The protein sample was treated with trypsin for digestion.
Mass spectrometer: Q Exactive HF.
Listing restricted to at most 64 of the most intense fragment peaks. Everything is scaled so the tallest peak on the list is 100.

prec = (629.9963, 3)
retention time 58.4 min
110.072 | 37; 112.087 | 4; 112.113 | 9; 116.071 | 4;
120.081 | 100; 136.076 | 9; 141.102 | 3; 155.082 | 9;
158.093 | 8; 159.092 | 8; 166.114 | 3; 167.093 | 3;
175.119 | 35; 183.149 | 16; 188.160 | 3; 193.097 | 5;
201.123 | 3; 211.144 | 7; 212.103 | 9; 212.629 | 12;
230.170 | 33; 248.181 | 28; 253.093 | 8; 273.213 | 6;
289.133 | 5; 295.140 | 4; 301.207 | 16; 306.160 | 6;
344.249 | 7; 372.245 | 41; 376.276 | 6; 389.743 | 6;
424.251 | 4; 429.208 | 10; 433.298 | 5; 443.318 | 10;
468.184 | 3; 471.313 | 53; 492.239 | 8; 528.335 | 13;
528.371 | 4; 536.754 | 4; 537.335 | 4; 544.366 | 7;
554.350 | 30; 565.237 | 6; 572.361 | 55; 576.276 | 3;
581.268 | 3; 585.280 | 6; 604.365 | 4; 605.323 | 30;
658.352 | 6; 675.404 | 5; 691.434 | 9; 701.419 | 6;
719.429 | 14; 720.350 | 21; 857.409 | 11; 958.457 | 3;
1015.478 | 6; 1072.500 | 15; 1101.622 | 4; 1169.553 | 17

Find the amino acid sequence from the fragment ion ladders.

With a charge of 3+, the precursor at m/z 629.9963 amounts to 1886.967 Da as a neutral molecule.

y ladder as read from the C-terminus, with water plus a proton (19.018) as the base:
y1 175.119: +156.101 = R
y2 306.160: +131.041 = M
y3 492.239: +186.079 = W
y4 605.323: +113.084 = L/I
y5 720.350: +115.027 = D
y6 857.409: +137.059 = H
y7 958.457: +101.048 = T
y8 1015.478: +57.021 = G
y9 1072.500: +57.022 = G
y10 1169.553: +97.053 = P
Step from the last y ion to MH+: 718.42 = residues not identified by this step

Reading the b ions from the N-terminus, with a proton (1.007) as the start:
b1 301.207: +300.200 = A with the terminal +229.16
b2 372.245: +71.038 = A
b3 471.313: +99.068 = V
b4 572.361: +101.048 = T
b5 719.429: +147.068 = F

With a calculated mass of 1886.966 Da, [TMT6plex]-AAVTFPGGTHDLWMR is the matched peptide. Caveat: nothing in these steps tells L from I.

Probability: 99%
Fragment ions:
110.07 immonium H
112.09 immonium R-NH3
120.08 immonium F
155.08 int PG
158.09 y(1)-NH3+
159.09 immonium W
175.12 y(1)+
201.12 int VT
212.10 int PGG
230.17 whole tag
253.09 int HD
273.21 a(1)+
289.13 y(2)-NH3+
301.21 b(1)+
306.16 y(2)+
344.25 a(2)+
372.25 b(2)+
429.21 y(6)++
443.32 a(3)+
471.31 b(3)+
492.24 y(3)+
536.75 y(9)++
544.37 a(4)+
554.35 b(4)-H2O+
565.24 int PGGTHD
572.36 b(4)+
576.28 y(10)-H2O++
585.28 y(10)++
605.32 y(4)+
691.43 a(5)+
701.42 b(5)-H2O+
719.43 b(5)+
720.35 y(5)+
857.41 y(6)+
958.46 y(7)+
1015.48 y(8)+
1072.50 y(9)+
1169.55 y(10)+